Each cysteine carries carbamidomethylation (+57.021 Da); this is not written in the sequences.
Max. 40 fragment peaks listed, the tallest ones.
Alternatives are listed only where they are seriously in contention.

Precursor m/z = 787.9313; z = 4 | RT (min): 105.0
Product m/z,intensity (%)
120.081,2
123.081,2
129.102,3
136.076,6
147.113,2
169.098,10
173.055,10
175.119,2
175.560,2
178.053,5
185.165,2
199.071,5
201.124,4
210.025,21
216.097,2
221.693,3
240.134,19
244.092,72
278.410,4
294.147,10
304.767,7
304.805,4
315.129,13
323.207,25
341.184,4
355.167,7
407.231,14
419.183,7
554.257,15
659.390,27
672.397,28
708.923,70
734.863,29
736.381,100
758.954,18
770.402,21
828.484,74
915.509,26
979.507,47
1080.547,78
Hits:
* DGAAPAAPPKPPKKNPVAYVVTGSVTEVLM[+15.9949]K, probability 0.90
Precursor error: -1.3 ppm
Matched intensity: 57%
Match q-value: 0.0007
Protein: Phospholipid/glycerol acyltransferase domain-containing protein (CHLRE_05g248150v5, A0A2K3DS05)
Location: 175-205
Species: Chlamydomonas reinhardtii
Order taken from the database: D1-G2, P5-A7, P8-V21, G23-V25, T26-V28
Interpreted peaks:
736.381: y6
1080.547: y10
244.092: b3
979.507: y9
915.509: y9-CH4SO
323.207: internal PPK
240.134: internal AAP
554.257: b7
407.231: y3
315.129: b4
173.055: b2
169.098: internal AP
294.147: y2
136.076: immonium Y
201.124: internal VT
129.102: y1-H2O
216.097: a3
147.113: y1

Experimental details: The material is from Chlamydomonas reinhardtii. Recorded for this sample: material: isolated lipid droplets; treatment: nitrogen starvation; genotype: abhd1-2 knockout. Digestion was done with trypsin. The mass spectrometer used for acquisition was Q Exactive HF.